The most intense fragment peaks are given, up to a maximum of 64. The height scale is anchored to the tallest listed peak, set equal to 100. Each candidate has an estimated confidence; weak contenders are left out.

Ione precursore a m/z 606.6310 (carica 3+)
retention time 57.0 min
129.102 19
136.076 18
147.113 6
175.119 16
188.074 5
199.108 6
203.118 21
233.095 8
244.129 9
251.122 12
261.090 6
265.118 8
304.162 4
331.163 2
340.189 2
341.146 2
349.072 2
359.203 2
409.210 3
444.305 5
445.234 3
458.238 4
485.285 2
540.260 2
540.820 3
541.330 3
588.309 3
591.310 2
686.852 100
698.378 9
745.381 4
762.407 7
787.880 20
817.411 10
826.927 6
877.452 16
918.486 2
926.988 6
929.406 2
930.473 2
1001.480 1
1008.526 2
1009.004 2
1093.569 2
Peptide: SGVSDPGSLESGWDRLR
Reliability: 90%
Next best: nothing close
Modified residues: none
Explained intensity: 42%
Backbone bonds with an ion: 6 of 16
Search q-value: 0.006
Protein match: Complex I assembly factor TIMMDC1, mitochondrial (Timmdc1, Q8BUY5)
Residues: 43-59
Species: Mus musculus
Residues whose order the peaks leave open: S1-V3, P6-E10, S11-D14, R15-L16
Marked peaks:
129.102 19 ?
136.076 18 ?
147.113 6 ?
175.119 16 y1
188.074 5 ?
199.108 6 ?
203.118 21 ?
233.095 8 ?
244.129 9 b3
251.122 12 ?
261.090 6 ?
265.118 8 ?
304.162 4 ?
331.163 2 b4
340.189 2 ?
341.146 2 ?
349.072 2 ?
359.203 2 ?
409.210 3 ?
444.305 5 y3
445.234 3 y7^2
458.238 4 ?
485.285 2 ?
540.260 2 ?
540.820 3 ?
541.330 3 ?
588.309 3 ?
591.310 2 ?
686.852 100 y12^2
698.378 9 ?
745.381 4 ?
762.407 7 ?
787.880 20 y14^2
817.411 10 ?
826.927 6 ?
877.452 16 ?
918.486 2 ?
926.988 6 ?
929.406 2 ?
930.473 2 ?
1001.480 1 y8-NH3
1008.526 2 ?
1009.004 2 ?
1093.569 2 ?

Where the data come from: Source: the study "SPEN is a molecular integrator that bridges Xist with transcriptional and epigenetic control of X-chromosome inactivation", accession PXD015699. Sampled organism(s): Mus musculus. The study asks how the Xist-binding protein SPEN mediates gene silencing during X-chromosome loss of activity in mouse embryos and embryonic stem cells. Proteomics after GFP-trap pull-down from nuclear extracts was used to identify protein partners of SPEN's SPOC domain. Sample conditions: material: nuclear extract; extract: GFP-trap immunoprecipitate. Enzyme used for proteolysis: trypsin. Peptides were fragmented with HCD and the spectra were recorded on Q Exactive HF-X.